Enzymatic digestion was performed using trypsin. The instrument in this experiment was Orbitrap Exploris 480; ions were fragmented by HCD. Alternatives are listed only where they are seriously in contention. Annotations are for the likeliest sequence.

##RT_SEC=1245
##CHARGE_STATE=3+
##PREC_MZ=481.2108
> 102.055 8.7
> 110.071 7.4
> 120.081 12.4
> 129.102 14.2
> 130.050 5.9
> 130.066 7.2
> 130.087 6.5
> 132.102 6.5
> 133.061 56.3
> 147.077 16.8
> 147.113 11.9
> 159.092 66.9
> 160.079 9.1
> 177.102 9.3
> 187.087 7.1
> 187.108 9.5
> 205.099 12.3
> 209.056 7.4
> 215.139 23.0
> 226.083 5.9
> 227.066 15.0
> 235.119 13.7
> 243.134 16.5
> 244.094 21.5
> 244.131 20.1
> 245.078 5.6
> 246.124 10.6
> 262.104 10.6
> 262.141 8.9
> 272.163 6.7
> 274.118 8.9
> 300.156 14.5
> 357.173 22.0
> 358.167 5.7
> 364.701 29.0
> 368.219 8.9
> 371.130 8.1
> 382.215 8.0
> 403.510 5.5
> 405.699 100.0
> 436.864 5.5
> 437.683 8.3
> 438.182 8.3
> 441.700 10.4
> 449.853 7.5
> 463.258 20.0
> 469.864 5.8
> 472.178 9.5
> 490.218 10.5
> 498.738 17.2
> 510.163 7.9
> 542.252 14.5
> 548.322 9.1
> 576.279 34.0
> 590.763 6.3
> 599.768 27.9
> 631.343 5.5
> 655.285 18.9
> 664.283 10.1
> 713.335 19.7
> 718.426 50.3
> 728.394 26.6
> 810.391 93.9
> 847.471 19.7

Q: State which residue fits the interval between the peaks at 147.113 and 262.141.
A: The match is aspartate (D): gap 115.028, residue mass 115.027.

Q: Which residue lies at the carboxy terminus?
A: K = lysine.

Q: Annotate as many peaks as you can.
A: 110.071 imm H, 129.102 y(1)-H2O, 130.087 y(1)-NH3, 147.113 y(1), 159.092 imm W, 187.087 y(3)-NH3++, 226.083 b(2)-H2O, 227.066 b(2)-NH3, 235.119 int PH, 244.094 b(2), 244.131 y(2)-H2O, 246.124 int SW-CO, 262.141 y(2), 274.118 int SW, 357.173 y(5)++, 405.699 y(6)++, 498.738 y(7)++, 542.252 y(8)++, 576.279 y(4), 590.763 y(9)-H2O++, 599.768 y(9)++, 655.285 y(10)-NH3++, 664.283 int PHWQD, 713.335 y(5), 810.391 y(6)

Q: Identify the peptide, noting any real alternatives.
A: {"DQDSWPHWQDK": 0.99}

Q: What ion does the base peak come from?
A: The m/z 405.699 peak is y(6)++, meaning the last 6 residues (PHWQDK), charge 2+.

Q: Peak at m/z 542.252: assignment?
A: The peak at m/z 542.252 is the ion y(8)++, which here means the last 8 residues (SWPHWQDK), charge 2+.

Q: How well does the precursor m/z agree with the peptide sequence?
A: The m/z calculates to 481.2092, so the error is +3.3 ppm.